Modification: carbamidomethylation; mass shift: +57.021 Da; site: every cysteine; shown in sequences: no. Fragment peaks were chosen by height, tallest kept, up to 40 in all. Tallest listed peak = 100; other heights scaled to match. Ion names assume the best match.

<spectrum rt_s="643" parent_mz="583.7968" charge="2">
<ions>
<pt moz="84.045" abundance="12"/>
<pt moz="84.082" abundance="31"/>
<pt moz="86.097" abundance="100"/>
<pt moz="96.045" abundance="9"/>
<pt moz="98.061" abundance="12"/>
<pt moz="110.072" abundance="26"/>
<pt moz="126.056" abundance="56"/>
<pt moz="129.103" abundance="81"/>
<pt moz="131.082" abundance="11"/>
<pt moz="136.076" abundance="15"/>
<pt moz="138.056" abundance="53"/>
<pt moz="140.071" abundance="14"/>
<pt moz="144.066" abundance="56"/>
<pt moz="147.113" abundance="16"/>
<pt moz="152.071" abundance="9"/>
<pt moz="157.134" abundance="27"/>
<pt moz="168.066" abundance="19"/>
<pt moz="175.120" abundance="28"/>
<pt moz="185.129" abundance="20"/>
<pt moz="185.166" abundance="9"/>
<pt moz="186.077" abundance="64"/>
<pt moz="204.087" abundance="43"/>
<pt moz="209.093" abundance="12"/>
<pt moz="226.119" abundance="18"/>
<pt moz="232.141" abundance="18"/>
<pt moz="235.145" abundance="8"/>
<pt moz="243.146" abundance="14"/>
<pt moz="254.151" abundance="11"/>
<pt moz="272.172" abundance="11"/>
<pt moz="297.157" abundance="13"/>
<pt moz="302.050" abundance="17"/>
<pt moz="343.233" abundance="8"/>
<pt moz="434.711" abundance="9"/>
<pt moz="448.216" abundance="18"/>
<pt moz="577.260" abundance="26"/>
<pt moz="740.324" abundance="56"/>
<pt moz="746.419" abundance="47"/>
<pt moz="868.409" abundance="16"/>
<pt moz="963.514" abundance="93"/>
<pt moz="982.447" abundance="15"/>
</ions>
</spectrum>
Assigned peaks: 84.045 immonium E-18, 84.082 immonium K-17, 86.097 immonium L/I, 136.076 immonium Y, 157.134 a2, 175.120 y1, 185.129 b2, 232.141 y2, 434.711 y7^2, 448.216 y4, 577.260 y5, 740.324 y6, 868.409 y7, 982.447 y8
Suggested sequence: IANKYESEGR (very high, 99%)
Modified residues: none
Elemental formula: C49H79N15O18
Monoisotopic mass: 1165.5728 Da
Precursor error: +5.4 ppm
Cleavages seen: 7 of 9
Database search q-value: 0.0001
Precursor neutral mass: 1165.579 Da
Residues whose order the peaks leave open: I1-A2, S7-E8

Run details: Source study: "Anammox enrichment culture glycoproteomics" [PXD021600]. Species in the dataset: Candidatus Kuenenia stuttgartensis and Candidatus Brocadia sapporoensis. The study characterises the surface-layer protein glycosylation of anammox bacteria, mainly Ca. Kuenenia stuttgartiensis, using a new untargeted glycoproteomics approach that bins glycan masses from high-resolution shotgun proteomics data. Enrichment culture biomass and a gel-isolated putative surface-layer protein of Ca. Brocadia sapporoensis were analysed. Sample details: material: enrichment culture biomass. Digested with trypsin. The mass spectrometer used was Q Exactive, with HCD as the fragmentation method.